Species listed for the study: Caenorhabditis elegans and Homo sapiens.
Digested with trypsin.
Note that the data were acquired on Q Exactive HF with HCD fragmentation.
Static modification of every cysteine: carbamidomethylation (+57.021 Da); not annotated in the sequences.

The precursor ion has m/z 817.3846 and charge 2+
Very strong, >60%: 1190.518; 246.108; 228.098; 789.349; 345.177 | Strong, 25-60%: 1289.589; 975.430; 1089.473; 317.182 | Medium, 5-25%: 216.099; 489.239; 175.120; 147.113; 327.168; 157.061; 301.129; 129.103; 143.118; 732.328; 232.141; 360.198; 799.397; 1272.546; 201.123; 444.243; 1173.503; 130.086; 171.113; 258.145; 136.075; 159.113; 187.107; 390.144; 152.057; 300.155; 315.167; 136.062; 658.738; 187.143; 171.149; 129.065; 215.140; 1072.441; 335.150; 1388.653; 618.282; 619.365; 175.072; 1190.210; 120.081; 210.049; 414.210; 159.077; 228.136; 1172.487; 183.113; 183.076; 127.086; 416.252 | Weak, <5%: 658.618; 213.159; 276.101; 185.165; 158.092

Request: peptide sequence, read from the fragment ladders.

Precursor: m/z 817.3846; charge: 2+; neutral mass: 1632.755 Da.

In the y series, reading runs from the C-terminus and begins at water plus a proton (19.018):
y1 175.120: +156.102 = R
y2 232.141: +57.021 = G
y3 360.198: +128.057 = Q
y4 489.239: +129.041 = E
y5 618.282: +129.043 = E
y6 732.328: +114.046 = N
y7 789.349: +57.021 = G
y8 975.430: +186.081 = W
y9 1089.473: +114.043 = N
y10 1190.518: +101.045 = T
y11 1289.589: +99.071 = V
y12 1388.653: +99.064 = V
Whole peptide (MH+) minus the last y ion: 245.11 = residues not identified by this step

b ladder from the N-terminus, baseline proton = 1.007:
b2 175.072: +174.065 = tentatively S + S
b3 246.108: +71.036 = A
b4 345.177: +99.069 = V
b5 444.243: +99.066 = V

Together the steps give [174.065]AVVTNWGNEEQGR, with each open stretch written as its mass.

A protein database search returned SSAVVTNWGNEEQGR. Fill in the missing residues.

174.065 Da is SS, whose residues add up to 174.064.
The peptide's calculated mass is 1632.749 Da.

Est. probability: 0.99
What each peak is: {"143.12": "int. AV-CO", "157.06": "b2-H2O+", "158.09": "y1-NH3+", "159.08": "int. SA", "171.11": "int. AV", "175.07": "b2+", "175.12": "y1+", "183.11": "int. VT-H2O", "201.12": "int. VT", "216.10": "int. TN", "228.10": "b3-H2O+", "232.14": "y2+", "246.11": "b3+", "258.15": "int. SAV", "301.13": "int. NW", "315.17": "int. VTN", "317.18": "a4+", "327.17": "b4-H2O+", "345.18": "b4+", "360.20": "y3+", "416.25": "a5+", "444.24": "b5+", "489.24": "y4+", "618.28": "y5+", "732.33": "y6+", "789.35": "y7+", "975.43": "y8+", "1072.44": "y9-NH3+", "1089.47": "y9+", "1173.50": "y10-NH3+", "1190.52": "y10+", "1289.59": "y11+", "1388.65": "y12+"}